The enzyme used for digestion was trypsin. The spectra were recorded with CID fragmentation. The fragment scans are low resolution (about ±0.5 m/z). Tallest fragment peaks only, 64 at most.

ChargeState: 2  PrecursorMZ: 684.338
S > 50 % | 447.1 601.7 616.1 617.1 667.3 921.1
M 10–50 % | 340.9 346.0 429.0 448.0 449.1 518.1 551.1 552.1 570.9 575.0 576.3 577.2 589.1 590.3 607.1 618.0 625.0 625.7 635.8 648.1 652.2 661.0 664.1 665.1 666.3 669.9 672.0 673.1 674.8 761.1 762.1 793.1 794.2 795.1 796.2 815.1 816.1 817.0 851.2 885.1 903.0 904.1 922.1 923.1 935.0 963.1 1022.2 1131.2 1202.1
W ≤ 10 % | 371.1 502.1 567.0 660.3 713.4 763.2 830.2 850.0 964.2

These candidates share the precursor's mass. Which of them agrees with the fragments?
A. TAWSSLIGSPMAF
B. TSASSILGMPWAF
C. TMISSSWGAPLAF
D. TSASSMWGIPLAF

Best fit: C
Count the b and y ions that match: 6 for A, 3 for B, 13 for C and 5 for D.

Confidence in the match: firm, 99%
Fragment ions:
y4+: 447.1
y5+ +A: 518.1
y6+ +G: 575.0
y7+ +W: 761.1
y9+ +SS: 935.0
y10+ +S: 1022.2
b3+ +TMI: 346.0
b6+ +SSS: 607.1
b7+ +W: 793.1
b8+ +G: 850.0
b9+ +A: 921.1
b11+ +PL: 1131.2
y4-H2O+: 429.0
y8-H2O+: 830.2
b5-H2O+: 502.1
y4+ iso1: 448.0
b9+ iso1: 922.1